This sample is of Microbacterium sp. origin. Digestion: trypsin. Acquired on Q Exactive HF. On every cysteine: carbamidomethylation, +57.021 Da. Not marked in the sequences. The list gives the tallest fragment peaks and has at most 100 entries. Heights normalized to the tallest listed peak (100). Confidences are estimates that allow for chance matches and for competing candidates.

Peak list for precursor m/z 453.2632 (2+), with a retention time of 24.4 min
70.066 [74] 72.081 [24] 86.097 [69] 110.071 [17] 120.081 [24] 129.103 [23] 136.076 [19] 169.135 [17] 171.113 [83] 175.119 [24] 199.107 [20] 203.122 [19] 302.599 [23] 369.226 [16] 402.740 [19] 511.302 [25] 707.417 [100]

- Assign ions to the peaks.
  70.066,immonium P
72.081,immonium V
171.113,a2
175.119,y1
199.107,b2
369.226,y3
402.740,y8^2
511.302,y5
707.417,y7

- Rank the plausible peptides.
  TPPVAAPPR (0.99)

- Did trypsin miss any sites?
  None present.

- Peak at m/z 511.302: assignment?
  The ion at m/z 511.302 is y5, corresponding to the last 5 residues (AAPPR), charge 1+.

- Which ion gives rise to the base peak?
  The annotation at m/z 707.417 is y7, which stands for the last 7 residues (PVAAPPR), charge 1+.